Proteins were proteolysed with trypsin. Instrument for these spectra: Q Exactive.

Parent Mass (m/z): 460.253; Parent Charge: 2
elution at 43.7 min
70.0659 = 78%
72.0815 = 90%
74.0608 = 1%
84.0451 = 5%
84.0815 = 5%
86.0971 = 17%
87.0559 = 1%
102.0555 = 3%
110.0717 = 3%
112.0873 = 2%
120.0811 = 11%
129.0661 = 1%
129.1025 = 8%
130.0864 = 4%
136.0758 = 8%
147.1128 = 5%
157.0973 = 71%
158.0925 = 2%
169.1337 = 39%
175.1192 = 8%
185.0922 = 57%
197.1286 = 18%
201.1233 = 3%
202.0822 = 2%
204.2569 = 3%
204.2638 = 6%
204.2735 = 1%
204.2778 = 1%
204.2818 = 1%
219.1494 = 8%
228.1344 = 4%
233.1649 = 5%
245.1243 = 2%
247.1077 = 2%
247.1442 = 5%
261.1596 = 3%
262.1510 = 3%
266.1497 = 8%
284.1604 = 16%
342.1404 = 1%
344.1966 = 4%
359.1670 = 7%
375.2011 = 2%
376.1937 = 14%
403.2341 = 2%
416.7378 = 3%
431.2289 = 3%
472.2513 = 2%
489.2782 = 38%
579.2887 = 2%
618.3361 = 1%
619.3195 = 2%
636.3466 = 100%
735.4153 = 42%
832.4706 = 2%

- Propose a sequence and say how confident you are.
  SPVFINSR - confident, 99%

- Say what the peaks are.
    70.0659 imm P
  72.0815 imm V
  86.0971 imm L/I
  87.0559 imm N
  112.0873 imm R-NH3
  120.0811 imm F
  157.0973 a2
  158.0925 y1-NH3
  169.1337 PV-CO internal
  175.1192 y1
  185.0922 b2
  197.1286 PV internal
  202.0822 NS internal
  219.1494 VF-CO internal
  228.1344 IN internal
  233.1649 FI-CO internal
  245.1243 y2-NH3
  247.1442 VF internal
  261.1596 FI internal
  262.1510 y2
  266.1497 b3-H2O
  284.1604 b3
  344.1966 PVF internal
  359.1670 y3-NH3
  375.2011 FIN internal
  376.1937 y3
  403.2341 a4
  416.7378 y7++
  431.2289 b4
  472.2513 y4-NH3
  489.2782 y4
  618.3361 y5-H2O
  619.3195 y5-NH3
  636.3466 y5
  735.4153 y6
  832.4706 y7

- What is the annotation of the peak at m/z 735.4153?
  m/z 735.4153: y6, the last 6 residues (VFINSR), charge 1+.

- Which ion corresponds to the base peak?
  You are looking at y5 at m/z 636.3466, which corresponds to the last 5 residues (FINSR), charge 1+.

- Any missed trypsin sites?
  No missed sites.